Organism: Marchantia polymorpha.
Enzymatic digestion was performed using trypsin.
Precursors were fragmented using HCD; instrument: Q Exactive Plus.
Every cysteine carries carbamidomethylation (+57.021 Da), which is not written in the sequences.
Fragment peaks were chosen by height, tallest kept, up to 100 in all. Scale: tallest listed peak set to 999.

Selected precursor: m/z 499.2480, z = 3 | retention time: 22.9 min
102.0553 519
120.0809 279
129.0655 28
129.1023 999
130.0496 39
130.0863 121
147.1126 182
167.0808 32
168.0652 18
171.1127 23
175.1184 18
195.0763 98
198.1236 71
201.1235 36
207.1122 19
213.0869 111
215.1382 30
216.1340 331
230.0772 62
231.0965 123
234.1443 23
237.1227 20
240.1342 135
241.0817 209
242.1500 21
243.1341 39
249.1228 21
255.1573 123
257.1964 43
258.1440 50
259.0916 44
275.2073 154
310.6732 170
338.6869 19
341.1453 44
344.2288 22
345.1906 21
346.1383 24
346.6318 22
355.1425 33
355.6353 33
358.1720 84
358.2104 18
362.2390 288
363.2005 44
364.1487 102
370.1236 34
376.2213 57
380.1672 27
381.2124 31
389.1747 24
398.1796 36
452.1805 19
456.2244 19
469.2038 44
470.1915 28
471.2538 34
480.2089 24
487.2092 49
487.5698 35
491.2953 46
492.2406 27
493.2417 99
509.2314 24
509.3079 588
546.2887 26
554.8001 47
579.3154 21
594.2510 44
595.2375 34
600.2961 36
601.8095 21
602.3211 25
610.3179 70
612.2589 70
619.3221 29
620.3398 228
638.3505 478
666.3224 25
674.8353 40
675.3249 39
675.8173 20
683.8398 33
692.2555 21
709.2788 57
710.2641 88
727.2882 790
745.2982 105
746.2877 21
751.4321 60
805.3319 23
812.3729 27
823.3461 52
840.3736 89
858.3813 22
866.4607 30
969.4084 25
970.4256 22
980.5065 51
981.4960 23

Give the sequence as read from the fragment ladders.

The precursor's neutral mass is 1494.722 Da, given m/z 499.2480 and charge 3+.

y series, read from the C-terminus, beginning at water plus a proton (19.018):
y1 147.1126: +128.0948 = K
y2 275.2073: +128.0947 = K
y3 362.2390: +87.0317 = S
y4 509.3079: +147.0689 = F
y5 638.3505: +129.0426 = E
y6 751.4321: +113.0816 = L/I
y7 866.4607: +115.0286 = D
y8 980.5065: +114.0458 = N
Between the last y ion and the whole peptide (MH+): 515.22 = a gap, left open

Starting from a proton (1.007), the b series reads from the N-terminus:
b2 259.0916: +258.0843 = perhaps E + E
b ion 745.2982: +486.2066 = a gap, left open
b ion 858.3813: +113.0831 = L/I

b 259.0916 plus y 980.5065 differs from the neutral mass plus two protons by 257.14 = maybe E + K, or R + T; order not shown

Reading, N- to C-terminus: {258.0843}{257.14}NDLEFSKK (unresolved stretches are given as masses). I and L are not distinguished.

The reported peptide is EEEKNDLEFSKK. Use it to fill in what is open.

Gap 258.0843 -> EE (258.085)
Gap 257.14 -> EK (257.138)
The whole peptide comes to 1494.720 Da, against 1494.722 measured.

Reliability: 99%
Labelled peaks: 129.1023 [y1-H2O], 727.2882 [b6-H2O], 509.3079 [y4], 102.0553 [a1], 638.3505 [y5], 216.1340 [SK internal], 362.2390 [y3], 120.0809 [imm F], 620.3398 [y5-H2O], 241.0817 [b2-H2O], 147.1126 [y1], 310.6732 [y5-H2O^2], 275.2073 [y2], 240.1342 [EK-H2O internal], 255.1573 [y4^2], 231.0965 [a2], 130.0863 [y1-NH3], 745.2982 [b6], 364.1487 [b6-H2O^2], 493.2417 [precursor-H2O^3], 840.3736 [b7-H2O], 358.1720 [KND internal], 198.1236 [SK-H2O internal], 612.2589 [b5-H2O], 610.3179 [y10-H2O^2], 230.0772 [ND internal], 751.4321 [y6], 376.2213 [y6^2], 980.5065 [y8], 258.1440 [EK internal], 554.8001 [y9^2], 491.2953 [y4-H2O], 259.0916 [b2], 363.2005 [FSK internal], 257.1964 [y2-H2O], 674.8353 [y11-H2O^2], 243.1341 [LE internal], 471.2538 [KNDL internal], 370.1236 [b3-H2O], 683.8398 [y11^2], 215.1382 [LE-CO internal], 866.4607 [y7], 619.3221 [y10^2], 492.2406 [EFSK internal], 546.2887 [y9-NH3^2], 969.4084 [b8-H2O], 344.2288 [y3-H2O], 858.3813 [b7], 345.1906 [FSK-H2O internal]